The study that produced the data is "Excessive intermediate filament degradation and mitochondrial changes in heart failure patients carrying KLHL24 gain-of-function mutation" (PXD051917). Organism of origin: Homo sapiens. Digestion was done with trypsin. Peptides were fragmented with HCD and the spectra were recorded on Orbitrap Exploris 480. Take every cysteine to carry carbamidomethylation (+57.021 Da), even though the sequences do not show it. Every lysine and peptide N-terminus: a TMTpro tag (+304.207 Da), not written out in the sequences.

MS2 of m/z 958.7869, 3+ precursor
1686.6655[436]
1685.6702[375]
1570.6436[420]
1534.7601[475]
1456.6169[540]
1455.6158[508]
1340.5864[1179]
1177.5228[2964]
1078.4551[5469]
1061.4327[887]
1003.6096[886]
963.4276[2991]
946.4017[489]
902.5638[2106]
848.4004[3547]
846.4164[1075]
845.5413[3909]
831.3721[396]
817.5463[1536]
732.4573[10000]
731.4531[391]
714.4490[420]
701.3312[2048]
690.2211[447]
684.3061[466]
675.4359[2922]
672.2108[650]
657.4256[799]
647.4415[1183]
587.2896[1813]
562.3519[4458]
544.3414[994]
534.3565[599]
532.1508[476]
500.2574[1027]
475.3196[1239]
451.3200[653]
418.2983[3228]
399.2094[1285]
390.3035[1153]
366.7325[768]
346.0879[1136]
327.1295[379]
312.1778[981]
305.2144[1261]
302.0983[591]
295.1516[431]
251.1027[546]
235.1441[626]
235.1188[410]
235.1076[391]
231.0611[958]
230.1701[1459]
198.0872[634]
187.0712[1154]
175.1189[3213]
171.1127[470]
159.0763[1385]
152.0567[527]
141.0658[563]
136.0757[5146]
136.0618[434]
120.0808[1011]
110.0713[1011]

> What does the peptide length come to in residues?
Length: 24 residues.

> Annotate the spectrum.
175.1189 y1 +R
312.1778 y2 +H
399.2094 y3 +S
500.2574 y4 +T
587.2896 y5 +S
701.3312 y6 +N
848.4004 y7 +F
963.4276 y8 +D
1078.4551 y9 +D
1177.5228 y10 +V
1340.5864 y11 +Y
1455.6158 y12 +D
1570.6436 y13 +D
1685.6702 y14 +D
418.2983 b1 +I
475.3196 b2 +G
562.3519 b3 +S
675.4359 b4 +L
732.4573 b5 +G
845.5413 b6 +L
902.5638 b7 +G
1003.6096 b8 +T
1534.7601 b13
295.1516 y2-NH3
684.3061 y6-NH3
831.3721 y7-NH3
946.4017 y8-NH3
1061.4327 y9-NH3
544.3414 b3-H2O
657.4256 b4-H2O
714.4490 b5-H2O
390.3035 a1
534.3565 a3
647.4415 a4
817.5463 a6
141.0658 internal GT-H2O
159.0763 internal GT
171.1127 internal LG
187.0712 internal GE
231.0611 internal DD
302.0983 internal GED
346.0879 internal DDD
110.0713 imm H
120.0808 imm F
136.0757 imm Y
305.2144 whole tag
1456.6169 y12 iso1
1686.6655 y14 iso1

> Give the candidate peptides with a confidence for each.
IGSLGLGTGEDDDYVDDFNSTSHR
Confidence: 99%
Lower-ranked matches: none

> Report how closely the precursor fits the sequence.
Calc. m/z 958.7831, error +3.9 ppm.